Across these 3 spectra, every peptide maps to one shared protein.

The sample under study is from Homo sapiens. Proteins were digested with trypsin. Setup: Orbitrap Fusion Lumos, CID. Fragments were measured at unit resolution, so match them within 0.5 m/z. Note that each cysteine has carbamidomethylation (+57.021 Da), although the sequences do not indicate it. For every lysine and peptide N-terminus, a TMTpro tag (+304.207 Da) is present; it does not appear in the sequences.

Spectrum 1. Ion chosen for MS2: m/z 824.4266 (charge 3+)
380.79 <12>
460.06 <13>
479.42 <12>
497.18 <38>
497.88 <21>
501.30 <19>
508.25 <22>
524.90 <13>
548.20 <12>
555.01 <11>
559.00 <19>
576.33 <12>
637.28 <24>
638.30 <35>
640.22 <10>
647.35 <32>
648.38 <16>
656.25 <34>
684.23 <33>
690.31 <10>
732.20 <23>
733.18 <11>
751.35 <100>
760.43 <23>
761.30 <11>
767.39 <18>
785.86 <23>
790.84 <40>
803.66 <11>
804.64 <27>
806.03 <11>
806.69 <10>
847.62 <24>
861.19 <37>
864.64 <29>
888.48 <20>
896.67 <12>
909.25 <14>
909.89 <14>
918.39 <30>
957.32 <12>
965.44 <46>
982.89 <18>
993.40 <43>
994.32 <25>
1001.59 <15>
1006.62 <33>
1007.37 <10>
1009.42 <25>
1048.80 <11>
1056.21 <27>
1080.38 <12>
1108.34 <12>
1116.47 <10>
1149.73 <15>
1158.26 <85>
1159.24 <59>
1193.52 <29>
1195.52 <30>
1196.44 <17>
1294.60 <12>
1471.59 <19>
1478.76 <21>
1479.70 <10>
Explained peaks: 460.06 y3 +VWR; 767.39 y6 +AHV; 896.67 y7 +E; 993.40 y8 +P; 497.18 y8 2+; 1108.34 y9 +D; 555.01 y9 2+; 1195.52 y10 +S; 1294.60 y11 +V; 576.33 b3 +GTL; 647.35 b4 +A; 760.43 b5 +L; 1478.76 b11; 957.32 b15 2+; 1006.62 b16 2+ +V; 1056.21 b17 2+ +V; 548.20 a3; 888.48 b6 or b14 2+; 648.38 b4 M+1; 761.30 b5 M+1; 994.32 y8 M+1; 1196.44 y10 M+1; 1479.70 b11 M+1
Interpretation: GTLALQCEVSDPEAHVVWR (high)

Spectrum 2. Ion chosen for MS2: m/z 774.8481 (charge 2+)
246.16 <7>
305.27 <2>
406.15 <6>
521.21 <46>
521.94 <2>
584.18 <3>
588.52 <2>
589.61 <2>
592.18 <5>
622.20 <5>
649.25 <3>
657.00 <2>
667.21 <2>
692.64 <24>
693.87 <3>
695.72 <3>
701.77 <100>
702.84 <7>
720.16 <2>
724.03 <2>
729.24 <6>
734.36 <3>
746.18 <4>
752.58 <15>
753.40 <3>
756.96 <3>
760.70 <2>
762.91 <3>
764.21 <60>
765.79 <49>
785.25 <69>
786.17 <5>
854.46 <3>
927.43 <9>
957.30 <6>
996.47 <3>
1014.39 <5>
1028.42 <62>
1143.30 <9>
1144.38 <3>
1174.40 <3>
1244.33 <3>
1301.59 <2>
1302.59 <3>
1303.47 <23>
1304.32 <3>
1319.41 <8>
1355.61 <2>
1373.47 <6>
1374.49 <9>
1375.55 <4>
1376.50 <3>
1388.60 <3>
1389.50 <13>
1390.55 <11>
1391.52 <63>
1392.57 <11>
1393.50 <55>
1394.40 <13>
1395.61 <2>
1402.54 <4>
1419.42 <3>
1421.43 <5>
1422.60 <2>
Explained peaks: 246.16 y2 +AR; 622.20 y5 +SCE; 785.25 y6 +Y; 957.30 y8 +GD; 1028.42 y9 +A; 1143.30 y10 +D; 406.15 b1 +T; 521.21 b2 +D; 592.18 b3 +A; 649.25 b4 +G; 764.21 b5 +D; 927.43 b6 +Y; 1014.39 b7 +S; 1174.40 b8 +C; 1303.47 b9 +E; 1374.49 b10 +A; 996.47 b7-H2O; 765.79 prec-H2O 2+; 786.17 y6 M+1; 1144.38 y10 M+1; 1304.32 b9 M+1; 1375.55 b10 M+1
Interpretation: TDAGDYSCEAR (high)

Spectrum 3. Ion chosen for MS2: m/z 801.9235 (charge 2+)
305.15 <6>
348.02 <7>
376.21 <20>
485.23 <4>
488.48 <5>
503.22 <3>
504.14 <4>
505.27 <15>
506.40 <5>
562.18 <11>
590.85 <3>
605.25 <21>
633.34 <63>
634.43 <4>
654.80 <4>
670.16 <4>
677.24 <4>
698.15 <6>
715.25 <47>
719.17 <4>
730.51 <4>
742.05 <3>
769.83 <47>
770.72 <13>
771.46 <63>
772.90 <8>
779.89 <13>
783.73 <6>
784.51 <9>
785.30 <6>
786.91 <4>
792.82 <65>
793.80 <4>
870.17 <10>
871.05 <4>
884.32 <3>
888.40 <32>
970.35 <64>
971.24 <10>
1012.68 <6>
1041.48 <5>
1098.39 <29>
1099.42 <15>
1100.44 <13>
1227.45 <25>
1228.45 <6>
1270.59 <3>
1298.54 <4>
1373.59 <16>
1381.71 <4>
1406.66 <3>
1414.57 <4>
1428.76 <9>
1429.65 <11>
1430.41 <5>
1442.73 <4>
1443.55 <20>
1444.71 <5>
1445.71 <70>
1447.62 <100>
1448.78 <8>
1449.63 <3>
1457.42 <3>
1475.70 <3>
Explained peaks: 715.25 y7; 970.35 y10 +PAS; 1041.48 y11 +A; 1098.39 y12 +G; 1227.45 y13 +E; 376.21 b1 +A; 505.27 b2 +E; 562.18 b3 +G; 633.34 b4 +A; 730.51 b5 +P; 888.40 b7 +AS; 1270.59 b11; 1428.76 b13 +GT; 503.22 y5-H2O; 504.14 y5-NH3; 698.15 y7-NH3; 348.02 a1; 605.25 a4; 792.82 prec-H2O 2+; 506.40 b2 M+1; 634.43 b4 M+1; 971.24 y10 M+1; 1099.42 y12 M+1; 1228.45 y13 M+1
Interpretation: AEGAPASPPSTGTR (high)

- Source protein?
  Obscurin (OBSCN, Q5VST9).